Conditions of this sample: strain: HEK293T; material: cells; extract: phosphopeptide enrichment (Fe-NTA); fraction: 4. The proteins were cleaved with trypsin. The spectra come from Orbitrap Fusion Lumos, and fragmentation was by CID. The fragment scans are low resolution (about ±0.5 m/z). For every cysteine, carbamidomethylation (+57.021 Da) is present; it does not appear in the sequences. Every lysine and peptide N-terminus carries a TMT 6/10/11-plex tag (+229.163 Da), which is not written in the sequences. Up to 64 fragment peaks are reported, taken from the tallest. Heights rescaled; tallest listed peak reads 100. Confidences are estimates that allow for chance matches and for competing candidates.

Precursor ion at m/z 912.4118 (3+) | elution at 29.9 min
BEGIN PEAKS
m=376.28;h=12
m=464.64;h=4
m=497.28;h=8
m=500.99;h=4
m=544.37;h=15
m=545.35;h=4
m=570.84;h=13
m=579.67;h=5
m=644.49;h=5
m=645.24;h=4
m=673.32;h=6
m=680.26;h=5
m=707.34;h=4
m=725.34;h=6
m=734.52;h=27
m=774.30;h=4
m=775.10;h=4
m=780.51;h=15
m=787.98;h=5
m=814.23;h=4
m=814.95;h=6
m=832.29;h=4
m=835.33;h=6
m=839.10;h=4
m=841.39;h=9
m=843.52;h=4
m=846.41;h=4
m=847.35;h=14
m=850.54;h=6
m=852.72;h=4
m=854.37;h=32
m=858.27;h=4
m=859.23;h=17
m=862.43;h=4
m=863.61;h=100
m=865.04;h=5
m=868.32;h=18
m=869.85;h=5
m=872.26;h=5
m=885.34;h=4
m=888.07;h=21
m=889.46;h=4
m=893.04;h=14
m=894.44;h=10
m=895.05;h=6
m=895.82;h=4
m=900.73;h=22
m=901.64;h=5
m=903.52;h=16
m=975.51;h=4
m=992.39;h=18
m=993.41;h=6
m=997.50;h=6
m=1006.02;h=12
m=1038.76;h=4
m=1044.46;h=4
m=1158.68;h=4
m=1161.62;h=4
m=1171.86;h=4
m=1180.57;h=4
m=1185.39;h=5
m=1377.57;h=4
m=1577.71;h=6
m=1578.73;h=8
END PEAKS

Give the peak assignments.
y5-18: 854.37
b15(2+): 868.32
b15-18(2+): 859.23
b13-18(2+): 780.51
y3: 544.37
y1: 376.28
b17(2+): 1006.02
b13: 1577.71
y4: 725.34
y12(2+): 787.98
y9(2+): 644.49
b9: 1161.62
y6(2+): 500.99
y8: 1158.68
y3 M+1: 545.35
y4-18: 707.34
b7: 975.51
b11: 1377.57
b20(2+): 1180.57
y5-98: 774.30

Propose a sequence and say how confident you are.
ASWASENGETDAEGTQM[Oxidation]T[Phospho]PAK
Conf.: almost certain, 99%
Other candidates: none close